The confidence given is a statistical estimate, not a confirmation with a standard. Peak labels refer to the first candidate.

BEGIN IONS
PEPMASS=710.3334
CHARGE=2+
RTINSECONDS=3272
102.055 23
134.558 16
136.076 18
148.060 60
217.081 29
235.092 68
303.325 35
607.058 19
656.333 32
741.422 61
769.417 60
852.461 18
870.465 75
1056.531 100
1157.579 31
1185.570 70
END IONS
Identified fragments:
148.06 y(1) +E
235.09 y(2) +S
656.33 b(5)
769.42 b(6) +I
870.47 b(7) +T
1056.53 b(9) +GE
1185.57 b(10) +E
217.08 y(2)-H2O
852.46 b(7)-H2O
102.06 a(1)
741.42 a(6)
1157.58 a(10)
Top candidate: ERLEQITGEESE
Match confidence: 99%
Modified residues: none; Chemical formula: C57H94N16O26; Mass error: -0.2 ppm; Matched intensity: 88%; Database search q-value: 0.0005; Source protein: Flagellar motor switch protein FliM (fliM, B9L5V1); Position in protein: 345-356; Order taken from the database: E1-Q5, G8-E9

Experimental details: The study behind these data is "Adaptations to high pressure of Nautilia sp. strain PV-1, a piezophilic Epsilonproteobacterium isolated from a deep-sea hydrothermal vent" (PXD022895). The sample material stems from Nautilia sp. PV-1. Sample conditions: strain: PV-1; material: cells; genome: NZ_CP026530. Protein cleavage by trypsin. Run on Q Exactive HF.